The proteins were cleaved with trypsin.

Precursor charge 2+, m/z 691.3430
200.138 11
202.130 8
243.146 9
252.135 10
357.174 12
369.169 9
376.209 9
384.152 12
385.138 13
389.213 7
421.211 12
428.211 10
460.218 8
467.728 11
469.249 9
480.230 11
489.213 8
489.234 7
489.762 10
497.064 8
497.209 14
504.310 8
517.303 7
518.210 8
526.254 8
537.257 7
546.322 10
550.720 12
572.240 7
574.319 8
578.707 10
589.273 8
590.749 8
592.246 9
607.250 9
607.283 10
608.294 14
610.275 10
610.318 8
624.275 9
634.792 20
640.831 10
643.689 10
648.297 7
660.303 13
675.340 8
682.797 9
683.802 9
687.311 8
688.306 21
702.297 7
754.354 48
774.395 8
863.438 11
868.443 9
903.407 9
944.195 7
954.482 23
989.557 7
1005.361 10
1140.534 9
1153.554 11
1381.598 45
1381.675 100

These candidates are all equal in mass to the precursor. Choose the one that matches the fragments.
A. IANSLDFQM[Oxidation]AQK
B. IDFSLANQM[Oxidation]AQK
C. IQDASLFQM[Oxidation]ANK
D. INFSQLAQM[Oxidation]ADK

The answer is C. The b and y ion matches total 1 for A, 2 for B, 7 for C and 1 for D.

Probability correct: 99%
Matched peaks: {"243.146": "y2-H2O", "357.174": "b3", "369.169": "y6-NH3 2+", "428.211": "b4", "607.283": "y5", "610.318": "b6-H2O", "634.792": "y11 2+", "754.354": "y6", "954.482": "y8", "1140.534": "y10", "1381.675": "p"}